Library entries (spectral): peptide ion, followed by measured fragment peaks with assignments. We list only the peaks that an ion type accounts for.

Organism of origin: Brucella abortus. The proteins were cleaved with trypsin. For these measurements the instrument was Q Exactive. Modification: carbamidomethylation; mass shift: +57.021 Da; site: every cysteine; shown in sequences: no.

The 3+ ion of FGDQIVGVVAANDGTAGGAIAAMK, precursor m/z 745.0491
120.081 379 F immonium
129.103 176 y1-H2O
130.086 114 y1-NH3
147.113 151 y1
171.113 59 internal-VA
230.078 109 internal-ND
242.150 115 internal-QI
244.093 110 internal-DQ
256.166 180 internal-VGV
257.125 54 internal-AAN
278.154 125 y2
301.114 191 internal-GDQ
320.124 172 b3
327.203 64 internal-GVVA
349.193 197 y3
372.150 60 internal-AAND
398.239 55 internal-QIVG
414.200 60 internal-GDQI
420.232 276 y4
448.184 230 b4
531.765 235 y12^2
561.265 202 b5
615.310 170 y14-H2O^2
660.337 146 b6
661.372 248 y7
717.358 203 b7
718.393 999 y8
789.433 759 y9
816.425 365 b8
890.469 163 y10
915.489 144 b9
947.498 319 y11
986.523 62 b10
1062.525 245 y12
1159.541 112 y13-NH3
1176.562 132 y13
1229.581 61 y14-H2O
1247.606 67 y14
Est. probability: 99%

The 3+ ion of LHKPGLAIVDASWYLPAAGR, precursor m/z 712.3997
136.076 69 Y immonium
159.092 273 W immonium
236.136 78 y5^2
251.150 397 b2
339.205 59 internal-PGLA
379.247 72 b3
415.762 59 b8^2
454.242 66 y5-NH3
471.268 999 y5
584.353 420 y6
747.416 777 y7
933.503 439 y8
1020.532 319 y9
1091.560 92 y10
1206.587 188 y11
Est. probability: 99%

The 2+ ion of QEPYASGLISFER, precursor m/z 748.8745
120.081 22 F immonium
136.076 83 Y immonium
175.119 131 y1
230.115 181 a2
233.129 360 internal-PY-CO
240.099 222 b2-H2O
241.082 87 b2-NH3
258.108 103 b2
261.124 152 internal-PY
332.159 77 internal-PYA
338.135 121 b3-NH3
501.198 36 b4-NH3
538.262 174 y4
572.239 33 b5-NH3
620.320 119 y11^2
651.344 140 y5
739.870 105 prec-H2O^2
764.430 38 y6
821.457 258 y7
908.485 524 y8
979.523 474 y9
1142.584 233 y10
1222.629 26 y11-NH3
1239.640 999 y11
Est. probability: 99%